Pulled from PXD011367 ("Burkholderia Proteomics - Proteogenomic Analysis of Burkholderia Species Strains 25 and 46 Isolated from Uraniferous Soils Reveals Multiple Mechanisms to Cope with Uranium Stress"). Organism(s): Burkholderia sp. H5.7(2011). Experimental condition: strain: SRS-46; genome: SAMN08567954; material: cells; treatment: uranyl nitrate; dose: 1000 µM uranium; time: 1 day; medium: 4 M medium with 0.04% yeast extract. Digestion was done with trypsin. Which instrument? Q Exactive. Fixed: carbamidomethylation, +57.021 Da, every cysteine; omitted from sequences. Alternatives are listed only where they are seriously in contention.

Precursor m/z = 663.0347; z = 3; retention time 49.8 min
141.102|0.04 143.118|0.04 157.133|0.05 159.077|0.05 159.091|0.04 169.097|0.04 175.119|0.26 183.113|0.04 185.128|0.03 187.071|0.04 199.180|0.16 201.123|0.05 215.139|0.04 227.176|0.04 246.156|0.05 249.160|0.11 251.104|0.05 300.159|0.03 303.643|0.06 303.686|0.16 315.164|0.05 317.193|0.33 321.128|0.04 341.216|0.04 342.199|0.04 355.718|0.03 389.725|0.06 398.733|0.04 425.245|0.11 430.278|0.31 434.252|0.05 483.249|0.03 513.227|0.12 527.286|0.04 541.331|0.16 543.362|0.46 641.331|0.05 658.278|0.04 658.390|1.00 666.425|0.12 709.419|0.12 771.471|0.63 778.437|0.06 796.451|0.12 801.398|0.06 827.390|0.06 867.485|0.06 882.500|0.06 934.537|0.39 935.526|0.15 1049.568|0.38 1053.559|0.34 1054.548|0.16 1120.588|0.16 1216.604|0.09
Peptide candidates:
#1 ILKGEPASAADYLDLLAAR (confidence 0.99)
PTMs: none; Chemical formula: C89H147N23O28; Calculated monoisotopic mass: 1986.0786 Da; Precursor mass error: +1.8 ppm; Explained intensity: 79%; Neutral mass: 1986.082 Da; Residues the ladder does not order: K3-E5, P6-A7
Fragment assignments:
y1: 175.12
y2: 246.16
y3: 317.19
y4: 430.28
y5: 543.36
y6: 658.39
y7: 771.47
y8: 934.54
y9: 1049.57
y10: 1120.59
b2: 227.18
b5: 541.33
b7: 709.42
b8: 796.45
b8²⁺: 398.73
b9: 867.49
b9²⁺: 434.25
b11: 1053.56
b11²⁺: 527.29
b12: 1216.60
b8-H2O: 778.44
b8-H2O²⁺: 389.73
b9-H2O²⁺: 425.25
a2: 199.18
internal-PA-CO: 141.10
internal-LA-CO: 157.13
internal-AS: 159.08
internal-PA: 169.10
internal-LA: 185.13
internal-GE: 187.07
internal-KGE: 315.16
internal-PASAAD: 513.23